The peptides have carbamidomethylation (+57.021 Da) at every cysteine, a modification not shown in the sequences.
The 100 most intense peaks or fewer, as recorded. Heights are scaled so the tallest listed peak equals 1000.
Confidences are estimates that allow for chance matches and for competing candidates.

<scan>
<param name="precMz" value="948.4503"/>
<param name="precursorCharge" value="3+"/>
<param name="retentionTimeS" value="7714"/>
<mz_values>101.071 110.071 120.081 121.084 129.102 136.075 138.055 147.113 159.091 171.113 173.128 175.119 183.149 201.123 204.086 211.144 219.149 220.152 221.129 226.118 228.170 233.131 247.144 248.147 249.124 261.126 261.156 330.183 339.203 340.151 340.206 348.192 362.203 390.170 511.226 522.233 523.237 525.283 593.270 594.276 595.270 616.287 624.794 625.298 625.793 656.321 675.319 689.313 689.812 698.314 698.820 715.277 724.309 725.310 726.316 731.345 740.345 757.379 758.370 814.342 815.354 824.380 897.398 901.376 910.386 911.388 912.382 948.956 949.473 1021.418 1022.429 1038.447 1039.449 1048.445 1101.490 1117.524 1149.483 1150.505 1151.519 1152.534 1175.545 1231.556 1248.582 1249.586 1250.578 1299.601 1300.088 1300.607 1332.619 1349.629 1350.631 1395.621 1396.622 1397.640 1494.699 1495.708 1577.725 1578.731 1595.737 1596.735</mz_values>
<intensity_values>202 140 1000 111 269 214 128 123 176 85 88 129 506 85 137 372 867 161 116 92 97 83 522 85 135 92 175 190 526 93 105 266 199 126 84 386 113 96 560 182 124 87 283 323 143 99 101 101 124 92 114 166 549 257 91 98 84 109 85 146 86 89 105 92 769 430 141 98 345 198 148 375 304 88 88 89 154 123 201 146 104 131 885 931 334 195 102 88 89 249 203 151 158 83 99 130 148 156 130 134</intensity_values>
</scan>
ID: VFTFSVGQHNYDVTPLQWMACTNK, probability 0.99
Modifications: only the fixed ones | Monoisotopic mass: 2842.3207 Da | Mass error: +2.9 ppm | Matched intensity: 82% | Bonds covered: 14 of 23 | Observed mass: 2842.329 Da
Marked peaks: 120.08 [imm F], 1249.59 [y10 isotope], 1248.58 [y10], 219.15 [a2], 910.39 [y7], 593.27 [y5], 724.31 [y6], 339.20 [internal PLQ], 247.14 [b2], 183.15 [internal PL-CO], 911.39 [y7 isotope], 522.23 [y4], 1038.45 [y8], 211.14 [internal PL], 1250.58 [y10 2nd isotope], 625.30 [y10 2+ isotope], 1039.45 [y8 isotope], 624.79 [y10 2+], 129.10 [y1-H2O], 348.19 [b3], 725.31 [y6 isotope], 1349.63 [y11], 136.08 [imm Y], 1350.63 [y11 isotope], 101.07 [imm Q], 1151.52 [y9], 362.20 [y3], 1021.42 [y8-NH3], 330.18 [b3-H2O], 594.28 [y5 isotope], 159.09 [imm W], 261.16 [y2], 220.15 [a2 isotope], 1396.62 [b12 isotope], 1578.73 [b14-NH3], 1395.62 [b12], 1022.43 [y8-NH3 isotope], 1577.73 [b14-H2O], 1152.53 [y9 isotope], 625.79 [y10 2+ 2nd isotope], 912.38 [y7 2nd isotope], 110.07 [imm H], 249.12 [internal FT], 1596.74 [b14 isotope], 1231.56 [y10-NH3], 1595.74 [b14], 1495.71 [b13 isotope], 689.81 [b12-NH3 2+], 595.27 [y5 2nd isotope], 147.11 [y1], 221.13 [internal FT-CO], 698.82 [b12 2+ isotope], 523.24 [y4 isotope], 121.08 [imm F isotope], 340.21 [internal PLQ isotope], 675.32 [y11 2+], 689.31 [b12-H2O 2+], 1494.70 [b13], 656.32 [internal PLQWM], 525.28 [internal PLQW], 698.31 [b12 2+], 726.32 [y6 2nd isotope], 173.13 [internal VT-CO], 616.29 [y10-NH3 2+], 248.15 [b2 isotope], 201.12 [internal VT], 1397.64 [b12 2nd isotope]

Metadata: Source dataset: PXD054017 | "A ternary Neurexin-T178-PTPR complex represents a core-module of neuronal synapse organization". Species in the dataset: Mus musculus and Rattus norvegicus. The proteins underwent trypsin digestion. MS/MS fragmentation: HCD.